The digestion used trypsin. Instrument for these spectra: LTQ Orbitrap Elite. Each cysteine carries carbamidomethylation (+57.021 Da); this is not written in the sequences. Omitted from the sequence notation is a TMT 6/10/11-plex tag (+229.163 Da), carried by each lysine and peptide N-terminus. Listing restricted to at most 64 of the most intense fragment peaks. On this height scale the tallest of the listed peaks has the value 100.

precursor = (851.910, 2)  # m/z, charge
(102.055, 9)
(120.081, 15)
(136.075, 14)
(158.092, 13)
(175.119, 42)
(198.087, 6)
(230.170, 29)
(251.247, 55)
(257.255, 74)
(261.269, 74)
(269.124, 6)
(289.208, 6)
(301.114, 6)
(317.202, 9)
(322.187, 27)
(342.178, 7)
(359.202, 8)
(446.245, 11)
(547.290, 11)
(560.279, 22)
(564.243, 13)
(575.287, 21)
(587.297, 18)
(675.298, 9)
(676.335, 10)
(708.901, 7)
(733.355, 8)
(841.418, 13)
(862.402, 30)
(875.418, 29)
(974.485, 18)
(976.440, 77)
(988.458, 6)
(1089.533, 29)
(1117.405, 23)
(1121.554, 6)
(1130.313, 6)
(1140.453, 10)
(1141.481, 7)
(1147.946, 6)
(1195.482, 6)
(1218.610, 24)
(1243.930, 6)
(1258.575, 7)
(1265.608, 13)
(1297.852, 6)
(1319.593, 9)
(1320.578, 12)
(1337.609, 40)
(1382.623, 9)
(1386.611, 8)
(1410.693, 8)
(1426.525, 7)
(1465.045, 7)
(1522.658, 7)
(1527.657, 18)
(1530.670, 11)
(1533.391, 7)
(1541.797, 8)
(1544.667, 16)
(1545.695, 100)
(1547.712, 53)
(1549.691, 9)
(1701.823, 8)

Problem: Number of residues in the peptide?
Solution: The peptide is 12 residues long.

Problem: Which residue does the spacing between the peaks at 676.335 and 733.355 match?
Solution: The residue mass of glycine (G) is 57.021, which matches the gap of 57.020.

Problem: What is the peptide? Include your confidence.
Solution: SEETGENLYEFR
Confidence: 99%

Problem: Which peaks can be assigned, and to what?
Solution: y1+ at 175.119, y2+ at 322.187, y6+ at 841.418, y11+ at 1386.611, b1+ at 317.202, b2+ at 446.245, b3+ at 575.287, b4+ at 676.335, b5+ at 733.355, b6+ at 862.402, b7+ at 976.440, b8+ at 1089.533, y1-NH3+ at 158.092, a1+ at 289.208, a3+ at 547.290, GEN internal at 301.114, immonium E at 102.055, immonium F at 120.081, immonium Y at 136.075, intact tag at 230.170

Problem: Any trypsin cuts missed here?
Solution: Missed cleavages: none.